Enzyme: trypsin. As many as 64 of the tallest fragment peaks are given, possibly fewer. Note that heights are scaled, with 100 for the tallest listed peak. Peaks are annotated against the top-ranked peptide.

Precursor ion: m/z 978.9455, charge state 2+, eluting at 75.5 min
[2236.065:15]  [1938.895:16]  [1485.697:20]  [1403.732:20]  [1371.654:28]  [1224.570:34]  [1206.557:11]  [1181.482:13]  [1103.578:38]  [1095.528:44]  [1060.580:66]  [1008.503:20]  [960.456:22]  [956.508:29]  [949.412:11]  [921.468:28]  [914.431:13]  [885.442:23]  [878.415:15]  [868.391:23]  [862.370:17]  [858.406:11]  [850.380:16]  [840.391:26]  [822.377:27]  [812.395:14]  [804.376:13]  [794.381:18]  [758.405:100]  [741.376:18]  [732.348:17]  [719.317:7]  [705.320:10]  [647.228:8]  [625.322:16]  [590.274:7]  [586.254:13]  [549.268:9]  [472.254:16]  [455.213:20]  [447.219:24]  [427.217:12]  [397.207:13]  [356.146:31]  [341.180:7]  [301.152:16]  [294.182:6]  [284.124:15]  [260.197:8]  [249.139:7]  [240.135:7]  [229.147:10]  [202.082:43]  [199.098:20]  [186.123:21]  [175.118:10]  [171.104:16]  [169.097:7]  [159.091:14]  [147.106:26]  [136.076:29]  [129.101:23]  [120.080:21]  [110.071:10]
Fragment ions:
m/z 447.219: y4
m/z 758.405: y7 +PTL
m/z 921.468: y8 +Y
m/z 1008.503: y9 +S
m/z 1095.528: y10 +S
m/z 1224.570: y11 +E
m/z 1371.654: y12 +F
m/z 1485.697: y13 +N
m/z 822.377: y15^2+ +GT
m/z 586.254: b6
m/z 862.370: b8 +FE
m/z 129.101: y1-H2O
m/z 741.376: y7-NH3
m/z 1206.557: y11-H2O
m/z 1181.482: b11-H2O
m/z 427.217: int PTLD
m/z 120.080: Imm-F
m/z 136.076: Imm-Y
Rank 1: PTDGTNFESSYPTLDNAK
Confidence: 99%
Modifications: none; Chemical formula: C84H125N21O33; Calculated monoisotopic mass: 1955.8749 Da; Mass error: +0.8 ppm; Explained intensity: 38%; Bonds covered: 9 of 17; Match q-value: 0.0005; Neutral mass: 1955.876 Da; Order taken from the database: P1-D3, G4-T5, P12-L14, D15-K18